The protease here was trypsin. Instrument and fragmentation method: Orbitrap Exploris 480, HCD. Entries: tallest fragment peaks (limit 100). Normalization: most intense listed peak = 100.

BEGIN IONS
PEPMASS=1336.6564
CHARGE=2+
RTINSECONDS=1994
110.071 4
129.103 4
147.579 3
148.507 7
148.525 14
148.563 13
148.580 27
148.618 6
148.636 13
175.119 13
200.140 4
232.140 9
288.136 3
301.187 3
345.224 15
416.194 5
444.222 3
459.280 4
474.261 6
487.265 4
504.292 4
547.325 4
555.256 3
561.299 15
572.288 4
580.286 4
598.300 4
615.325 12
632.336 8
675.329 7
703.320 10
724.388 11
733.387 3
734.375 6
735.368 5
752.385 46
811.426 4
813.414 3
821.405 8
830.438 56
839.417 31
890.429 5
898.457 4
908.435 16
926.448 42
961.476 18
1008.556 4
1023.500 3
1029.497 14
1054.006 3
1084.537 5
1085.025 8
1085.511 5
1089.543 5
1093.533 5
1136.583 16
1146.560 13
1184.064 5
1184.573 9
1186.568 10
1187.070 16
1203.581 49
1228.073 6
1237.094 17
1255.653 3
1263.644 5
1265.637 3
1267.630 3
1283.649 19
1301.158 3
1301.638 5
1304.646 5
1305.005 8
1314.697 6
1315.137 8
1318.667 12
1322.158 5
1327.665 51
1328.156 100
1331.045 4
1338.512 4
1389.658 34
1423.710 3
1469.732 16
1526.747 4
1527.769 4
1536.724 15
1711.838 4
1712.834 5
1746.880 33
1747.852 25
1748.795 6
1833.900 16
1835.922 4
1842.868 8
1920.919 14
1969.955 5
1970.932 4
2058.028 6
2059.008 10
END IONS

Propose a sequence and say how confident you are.
AKTWQHSSPLFWGGQMPTASELGR
Match confidence: high, 99%
Next best: none

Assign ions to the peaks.
110.071	imm(H)
175.119	y1
200.140	b2
232.140	y2
288.136	TW internal
301.187	b3
345.224	y3
416.194	TWQ internal
474.261	y4
487.265	b4
561.299	y5
598.300	b5-NH3
615.325	b5
632.336	y6
724.388	a6
733.387	y7
734.375	b6-H2O
735.368	b12++
752.385	b6
811.426	a7
813.414	y8-NH3
821.405	b7-H2O
830.438	y8
839.417	b7
898.457	a8
908.435	b8-H2O
926.448	b8
961.476	y9
1023.500	b9
1029.497	y19++
1085.025	y20-NH3++
1089.543	y10
1093.533	y20++
1136.583	b10
1146.560	y11
1186.568	y21++
1187.070	y21++ isotope
1203.581	y12
1228.073	y22-H2O++
1237.094	y22++
1255.653	a11
1265.637	b11-H2O
1283.649	b11
1327.665	precursor-H2O++
1328.156	precursor-NH3++
1389.658	y13
1469.732	b12
1526.747	b13
1536.724	y14
1711.838	b15
1712.834	b15 isotope
1746.880	y16
1833.900	y17
1842.868	b16
1920.919	y18

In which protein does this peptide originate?
Verru_Chthon cassette protein A (Amuc_0172, B2ULX2), residues 787 to 810 (not unique: other genes encoding it, 1).